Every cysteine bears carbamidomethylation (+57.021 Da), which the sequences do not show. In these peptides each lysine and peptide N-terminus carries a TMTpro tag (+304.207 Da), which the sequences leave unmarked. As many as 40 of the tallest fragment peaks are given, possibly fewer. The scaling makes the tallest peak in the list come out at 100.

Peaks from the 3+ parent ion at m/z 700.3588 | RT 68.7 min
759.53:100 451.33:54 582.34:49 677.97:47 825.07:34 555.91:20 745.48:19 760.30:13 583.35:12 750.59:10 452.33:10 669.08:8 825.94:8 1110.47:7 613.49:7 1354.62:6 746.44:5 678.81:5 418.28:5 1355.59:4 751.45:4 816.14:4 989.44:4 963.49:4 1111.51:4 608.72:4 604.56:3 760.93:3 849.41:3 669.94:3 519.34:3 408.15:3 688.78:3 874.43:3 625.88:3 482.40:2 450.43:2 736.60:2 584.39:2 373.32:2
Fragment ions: 759.53 -> b10++, 451.33 -> y1+, 582.34 -> y2+, 677.97 -> b9++, 825.07 -> b11++, 555.91 -> b7++, 745.48 -> y3+, 583.35 -> y2+ iso1, 750.59 -> b10-H2O++, 452.33 -> y1+ iso1, 669.08 -> b9-H2O++, 1110.47 -> b7+, 613.49 -> b8++, 1354.62 -> b9+, 746.44 -> y3+ iso1, 418.28 -> b1+, 1355.59 -> b9+ iso1, 989.44 -> y5+, 963.49 -> b6+, 1111.51 -> b7+ iso1, 849.41 -> b5+, 519.34 -> b2+, 874.43 -> y4+, 625.88 -> y7++, 482.40 -> b6++, 373.32 -> y3++
Peptide candidates:
1. LTN(deam)SQNFDEYMK (75%)
2. LTNSQ(deam)NFDEYMK (20%)
Localization is not certain.
Protein's organism: Homo sapiens
Precursor neutral mass: 2098.055 Da

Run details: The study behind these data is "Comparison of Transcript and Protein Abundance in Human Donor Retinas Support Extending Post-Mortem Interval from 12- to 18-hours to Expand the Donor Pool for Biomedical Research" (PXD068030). Organism(s): Homo sapiens. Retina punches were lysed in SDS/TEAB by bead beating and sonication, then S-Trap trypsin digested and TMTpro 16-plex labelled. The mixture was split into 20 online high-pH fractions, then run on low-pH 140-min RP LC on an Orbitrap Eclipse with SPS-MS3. Recorded for this sample: material: retina (macular punch inferior to fovea); mixed in multiplex: post-mortem interval 12 h and 18 h, 7 donors; fraction: high pH fraction 26% acetonitrile. The peptides come from proteins digested with trypsin. Fragmentation: CID; instrument: Orbitrap Eclipse. Low-resolution MS/MS; allow 0.5 m/z on fragment masses.